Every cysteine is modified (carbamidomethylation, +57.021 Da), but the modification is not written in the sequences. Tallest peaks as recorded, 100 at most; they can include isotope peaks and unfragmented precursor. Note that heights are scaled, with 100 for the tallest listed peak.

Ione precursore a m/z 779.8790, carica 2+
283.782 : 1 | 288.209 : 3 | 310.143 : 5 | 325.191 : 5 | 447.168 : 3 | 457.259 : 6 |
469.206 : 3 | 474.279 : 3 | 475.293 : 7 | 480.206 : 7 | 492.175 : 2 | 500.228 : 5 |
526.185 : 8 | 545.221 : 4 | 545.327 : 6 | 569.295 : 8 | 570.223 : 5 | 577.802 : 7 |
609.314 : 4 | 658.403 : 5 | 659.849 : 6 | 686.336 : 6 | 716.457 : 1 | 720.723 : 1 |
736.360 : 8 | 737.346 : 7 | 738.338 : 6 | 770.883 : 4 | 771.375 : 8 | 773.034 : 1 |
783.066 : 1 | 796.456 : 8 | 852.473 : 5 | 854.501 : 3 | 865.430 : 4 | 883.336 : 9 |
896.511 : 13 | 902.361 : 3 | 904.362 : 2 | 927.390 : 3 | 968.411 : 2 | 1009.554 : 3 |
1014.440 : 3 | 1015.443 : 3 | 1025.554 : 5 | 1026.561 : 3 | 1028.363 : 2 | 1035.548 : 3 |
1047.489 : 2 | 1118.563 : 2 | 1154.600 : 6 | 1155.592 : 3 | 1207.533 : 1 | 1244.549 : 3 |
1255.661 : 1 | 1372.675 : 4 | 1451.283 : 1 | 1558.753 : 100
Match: STDTEETHLAWIR
Confidence in the match: almost certain
Elemental formula: C67H103N19O24
Error: +0.7 ppm
Explained intensity: 58%
Bond coverage: 7 of 12
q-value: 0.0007
Protein's organism: Chlamydomonas reinhardtii
Labelled peaks: 474.279 (y3+) | 545.327 (y4+) | 658.403 (y5+) | 896.511 (y7+) | 1025.554 (y8+) | 1154.600 (y9+) | 577.802 (y9++) | 736.360 (y12++) | 1014.440 (b9+) | 457.259 (y3-NH3+) | 569.295 (y9-NH3++) | 883.336 (b8-H2O+) | 770.883 (prec-H2O++) | 771.375 (prec-NH3++) | 1558.753 (prec+) | 1015.443 (b9+ iso1) | 1026.561 (y8+ iso1)

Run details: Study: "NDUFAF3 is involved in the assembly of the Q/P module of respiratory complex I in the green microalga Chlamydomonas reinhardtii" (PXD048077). Source species: Chlamydomonas reinhardtii. Sample conditions: material: purified mitochondria; extract: immunoprecipitation eluate. Digest: trypsin. Data acquired on Q Exactive.